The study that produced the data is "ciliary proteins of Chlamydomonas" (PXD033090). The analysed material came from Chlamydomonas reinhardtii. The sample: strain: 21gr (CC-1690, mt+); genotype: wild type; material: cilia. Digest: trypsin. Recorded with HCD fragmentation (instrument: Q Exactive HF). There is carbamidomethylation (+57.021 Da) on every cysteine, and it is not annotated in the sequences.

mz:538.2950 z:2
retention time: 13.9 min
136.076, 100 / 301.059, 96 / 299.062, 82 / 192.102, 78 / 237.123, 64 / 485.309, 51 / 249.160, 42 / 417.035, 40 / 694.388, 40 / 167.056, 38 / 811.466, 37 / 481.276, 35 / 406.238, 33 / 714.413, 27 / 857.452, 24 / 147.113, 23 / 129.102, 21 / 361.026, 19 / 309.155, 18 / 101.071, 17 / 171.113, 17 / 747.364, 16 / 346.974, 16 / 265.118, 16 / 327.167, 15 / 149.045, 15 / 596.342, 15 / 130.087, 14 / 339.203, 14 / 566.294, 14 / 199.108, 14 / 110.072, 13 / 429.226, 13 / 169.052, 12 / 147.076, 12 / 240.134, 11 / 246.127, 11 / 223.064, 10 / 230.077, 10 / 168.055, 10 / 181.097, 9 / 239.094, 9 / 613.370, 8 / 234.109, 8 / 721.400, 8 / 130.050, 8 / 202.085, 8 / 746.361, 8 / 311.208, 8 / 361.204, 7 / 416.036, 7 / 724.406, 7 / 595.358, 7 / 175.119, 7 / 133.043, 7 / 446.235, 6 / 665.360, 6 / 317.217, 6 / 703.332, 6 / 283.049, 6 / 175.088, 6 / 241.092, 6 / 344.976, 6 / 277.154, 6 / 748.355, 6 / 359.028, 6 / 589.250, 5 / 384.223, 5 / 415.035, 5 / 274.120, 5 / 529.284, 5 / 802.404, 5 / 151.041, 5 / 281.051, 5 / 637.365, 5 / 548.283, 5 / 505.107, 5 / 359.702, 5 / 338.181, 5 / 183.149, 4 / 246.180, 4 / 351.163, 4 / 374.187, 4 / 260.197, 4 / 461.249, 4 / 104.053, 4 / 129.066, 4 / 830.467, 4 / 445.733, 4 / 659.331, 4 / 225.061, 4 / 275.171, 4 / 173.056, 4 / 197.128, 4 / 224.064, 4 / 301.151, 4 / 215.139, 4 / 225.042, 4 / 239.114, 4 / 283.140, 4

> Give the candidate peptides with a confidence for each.
1. YTPTQPAAVK (prob. 99%)

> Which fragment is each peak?
101.071 → immonium Q
129.102 → y1-H2O+
130.087 → y1-NH3+
136.076 → immonium Y
147.113 → y1+
237.123 → a2+
240.134 → internal PAA
246.180 → y2+
265.118 → b2+
309.155 → internal PTQ-H2O
317.217 → y3+
327.167 → internal PTQ
339.203 → internal PAAV
406.238 → y8++
485.309 → y5+
529.284 → prec-H2O++
566.294 → internal PTQPAA
596.342 → y6-NH3+
613.370 → y6+
714.413 → y7+
811.466 → y8+